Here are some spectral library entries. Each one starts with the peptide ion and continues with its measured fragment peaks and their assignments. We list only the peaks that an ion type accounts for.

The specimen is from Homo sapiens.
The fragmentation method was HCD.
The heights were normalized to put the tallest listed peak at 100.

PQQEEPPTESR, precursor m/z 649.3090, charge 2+
1) 175.120 ... 2 y1
2) 198.125 ... 11 a2
3) 209.094 ... 1 b2-NH3
4) 226.120 ... 47 b2
5) 240.100 ... 6 int QE-H2O
6) 258.110 ... 2 int QE
7) 259.095 ... 2 int EE
8) 262.153 ... 13 y2
9) 343.678 ... 9 y6++
10) 354.180 ... 20 b3
11) 369.143 ... 6 int QEE-H2O
12) 387.154 ... 3 int QEE
13) 391.195 ... 2 y3
14) 483.224 ... 9 b4
15) 527.746 ... 6 y9-H2O++
16) 589.296 ... 8 y5
17) 591.778 ... 14 y10-H2O++
18) 612.266 ... 16 b5
19) 640.796 ... 15 precursor-NH3++
20) 669.327 ... 6 y6-NH3
21) 686.351 ... 100 y6
22) 815.399 ... 19 y7
23) 944.435 ... 30 y8
24) 1055.476 ... 13 y9-NH3
25) 1072.497 ... 50 y9
26) 1183.532 ... 6 y10-NH3
27) 1200.560 ... 2 y10
28) 1201.573 ... 2 y10 iso1
ID confidence: confident

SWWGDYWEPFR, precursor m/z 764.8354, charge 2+
1) 102.056 ... 4 immonium E
2) 120.081 ... 11 immonium F
3) 136.076 ... 12 immonium Y
4) 159.092 ... 100 immonium W
5) 175.120 ... 19 y1
6) 217.134 ... 2 int PF-CO
7) 245.129 ... 2 int PF
8) 246.124 ... 72 a2
9) 256.108 ... 3 b2-H2O
10) 274.119 ... 46 b2
11) 359.134 ... 9 int WGD
12) 402.215 ... 18 y3-NH3
13) 419.240 ... 55 y3
14) 530.271 ... 3 y4-H2O
15) 548.284 ... 22 y4
16) 734.363 ... 21 y5
17) 897.423 ... 35 y6
18) 1012.452 ... 14 y7
19) 1069.474 ... 60 y8
20) 1255.552 ... 47 y9
ID confidence: confident

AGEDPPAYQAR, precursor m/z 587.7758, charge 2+
1) 129.066 ... 16 b2
2) 136.075 ... 3 immonium Y
3) 141.102 ... 3 int PA-CO
4) 169.096 ... 4 int PA
5) 175.119 ... 7 y1
6) 187.072 ... 6 int GE
7) 227.066 ... 6 int ED-H2O
8) 245.076 ... 17 int ED
9) 246.158 ... 4 y2
10) 258.109 ... 4 b3
11) 284.089 ... 4 int GED-H2O
12) 302.098 ... 16 int GED
13) 353.188 ... 21 y6++
14) 373.134 ... 5 b4
15) 374.216 ... 5 y3
16) 401.712 ... 81 y7++
17) 537.278 ... 23 y4
18) 608.314 ... 13 y5
19) 705.367 ... 65 y6
20) 802.418 ... 100 y7
ID confidence: confident

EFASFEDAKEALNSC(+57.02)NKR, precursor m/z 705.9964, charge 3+
1) 159.076 ... 14 int AS
2) 175.119 ... 47 y1
3) 200.139 ... 10 int AK
4) 207.112 ... 43 int SF-CO
5) 235.106 ... 16 int SF
6) 249.123 ... 100 a2
7) 259.108 ... 21 b2-H2O
8) 277.118 ... 39 b2
9) 330.143 ... 13 b3-H2O
10) 392.145 ... 12 int FED
11) 417.175 ... 13 b4-H2O
12) 417.257 ... 7 y3
13) 577.288 ... 8 y4
14) 610.314 ... 16 y10++
15) 645.832 ... 16 y11++
16) 703.343 ... 18 y12++
17) 758.862 ... 8 y13-H2O++
18) 759.352 ... 9 y13-NH3++
19) 761.337 ... 10 y6-NH3
20) 767.865 ... 21 y13++
21) 778.362 ... 47 y6
22) 841.404 ... 16 y14++
23) 884.914 ... 21 y15++
24) 885.416 ... 26 y15++ iso1
25) 891.444 ... 31 y7
26) 911.428 ... 7 y16-H2O++
27) 920.429 ... 25 y16++
28) 945.456 ... 8 y8-NH3
29) 962.485 ... 56 y8
30) 1074.510 ... 12 y9-NH3
31) 1091.526 ... 53 y9
32) 1219.622 ... 15 y10
33) 1405.686 ... 9 y12
ID confidence: confident